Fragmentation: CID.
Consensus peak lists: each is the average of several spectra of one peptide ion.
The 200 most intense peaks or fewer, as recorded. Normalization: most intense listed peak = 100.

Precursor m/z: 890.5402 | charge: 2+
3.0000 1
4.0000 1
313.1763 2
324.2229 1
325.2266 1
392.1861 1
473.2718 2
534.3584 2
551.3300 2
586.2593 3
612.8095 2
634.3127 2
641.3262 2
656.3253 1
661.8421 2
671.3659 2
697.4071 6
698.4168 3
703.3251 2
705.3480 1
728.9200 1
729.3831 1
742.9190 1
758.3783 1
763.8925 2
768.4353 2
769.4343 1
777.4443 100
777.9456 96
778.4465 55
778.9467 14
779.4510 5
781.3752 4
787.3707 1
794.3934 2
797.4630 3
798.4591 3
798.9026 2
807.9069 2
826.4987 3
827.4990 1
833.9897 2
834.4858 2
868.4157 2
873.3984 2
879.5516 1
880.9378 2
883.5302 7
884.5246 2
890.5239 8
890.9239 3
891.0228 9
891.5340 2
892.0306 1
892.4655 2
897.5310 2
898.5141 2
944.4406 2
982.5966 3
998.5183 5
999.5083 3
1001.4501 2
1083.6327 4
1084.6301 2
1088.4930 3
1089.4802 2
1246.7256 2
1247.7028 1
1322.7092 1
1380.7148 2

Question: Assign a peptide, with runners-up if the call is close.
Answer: LLPPIYTVGPLQLTVR
Probability: 99%

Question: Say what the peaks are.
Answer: b3 324.2229 | b5 534.3584 | internal PPIYTV 671.3659 | b6 697.4071 | b6 isotope 698.4168 | y13 2+ 728.9200 | y14-H2O 2+ 768.4353 | y14 2+ 777.4443 | y14 2+ isotope 777.9456 | y14 2+ 2nd isotope 778.4465 | y14 2+ 3rd isotope 778.9467 | b7 798.4591 | y7 826.4987 | y7 isotope 827.4990 | y15 2+ 833.9897 | y15 2+ isotope 834.4858 | y8 883.5302 | y8 isotope 884.5246 | precursor 2+ 890.5239 | precursor 2+ isotope 891.0228 | precursor 2+ 2nd isotope 891.5340 | precursor 2+ 3rd isotope 892.0306 | b8 897.5310 | y9 982.5966 | y10 1083.6327 | y10 isotope 1084.6301 | y11 1246.7256

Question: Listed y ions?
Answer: y7, y8, y9, y10, y11, y13, y14 and y15.